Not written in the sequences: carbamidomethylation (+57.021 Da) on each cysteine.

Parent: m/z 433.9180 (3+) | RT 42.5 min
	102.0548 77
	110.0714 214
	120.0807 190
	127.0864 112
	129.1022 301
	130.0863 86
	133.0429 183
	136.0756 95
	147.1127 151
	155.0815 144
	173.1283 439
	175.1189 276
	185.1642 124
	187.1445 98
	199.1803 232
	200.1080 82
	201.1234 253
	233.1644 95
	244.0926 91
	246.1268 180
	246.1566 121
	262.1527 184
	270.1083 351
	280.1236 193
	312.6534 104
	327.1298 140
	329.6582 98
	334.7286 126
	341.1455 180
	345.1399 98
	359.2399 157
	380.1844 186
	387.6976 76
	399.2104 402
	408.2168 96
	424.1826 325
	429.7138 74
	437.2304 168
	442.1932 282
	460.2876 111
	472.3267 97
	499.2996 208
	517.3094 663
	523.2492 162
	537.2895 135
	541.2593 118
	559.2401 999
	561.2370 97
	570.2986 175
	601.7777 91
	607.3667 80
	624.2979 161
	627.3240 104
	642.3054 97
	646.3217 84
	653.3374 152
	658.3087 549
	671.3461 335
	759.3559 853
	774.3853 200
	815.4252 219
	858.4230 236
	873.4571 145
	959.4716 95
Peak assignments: 147.1127 is y(1) +K, 646.3217 is y(6), 774.3853 is y(8) +GA, 387.6976 is y(8)++, 873.4571 is y(9) +V, 437.2304 is y(9)++, 537.2895 is y(11)++ +TV, 129.1022 is y(1)-H2O, 130.0863 is y(1)-NH3, 199.1803 is a(2)
Sequence: IITVVGAGGNRDK (probable, 90%)
Modifications: none | Chemical formula: C55H98N18O18 | Calculated monoisotopic mass: 1298.7306 Da | Error: +1.2 ppm | Share of listed intensity explained: 12% | Bond coverage: 5 of 12 | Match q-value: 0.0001 | Measured neutral mass: 1298.732 Da

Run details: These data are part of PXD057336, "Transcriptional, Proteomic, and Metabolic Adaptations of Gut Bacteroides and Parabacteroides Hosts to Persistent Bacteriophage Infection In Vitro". The proteins were cleaved with trypsin. Instrument = Orbitrap Exploris 480; fragmentation = HCD.